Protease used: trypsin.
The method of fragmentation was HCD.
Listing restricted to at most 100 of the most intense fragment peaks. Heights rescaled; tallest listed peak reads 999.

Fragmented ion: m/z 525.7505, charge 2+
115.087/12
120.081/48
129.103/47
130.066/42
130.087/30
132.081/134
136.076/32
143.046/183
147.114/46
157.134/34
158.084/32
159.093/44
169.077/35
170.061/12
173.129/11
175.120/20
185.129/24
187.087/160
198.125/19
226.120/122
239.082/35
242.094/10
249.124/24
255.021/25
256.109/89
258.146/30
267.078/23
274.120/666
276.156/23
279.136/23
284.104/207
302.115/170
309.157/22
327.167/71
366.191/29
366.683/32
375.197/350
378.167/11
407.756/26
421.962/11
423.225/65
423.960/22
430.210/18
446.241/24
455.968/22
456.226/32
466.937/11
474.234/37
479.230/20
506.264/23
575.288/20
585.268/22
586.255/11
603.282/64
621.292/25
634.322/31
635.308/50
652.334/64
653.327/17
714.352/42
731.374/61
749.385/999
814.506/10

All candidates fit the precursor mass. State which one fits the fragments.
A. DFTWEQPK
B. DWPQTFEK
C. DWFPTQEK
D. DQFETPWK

Answer: B
Looking at matched b and y ions, we get 1 for A, 7 for B, 5 for C and 1 for D.

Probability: 99%
Ion assignments:
147.11,y1
276.16,y2
423.23,y3
652.33,y5
749.39,y6
375.20,y6++
302.12,b2
129.10,y1-H2O
130.09,y1-NH3
258.15,y2-H2O
506.26,y4-H2O
634.32,y5-H2O
635.31,y5-NH3
731.37,y6-H2O
366.19,y6-H2O++
366.68,y6-NH3++
284.10,b2-H2O
274.12,a2
198.13,int PQ-CO
226.12,int PQ
249.12,int TF
309.16,int PQT-H2O
327.17,int PQT
378.17,int TFE
474.23,int PQTF
603.28,int PQTFE
120.08,Imm-F
159.09,Imm-W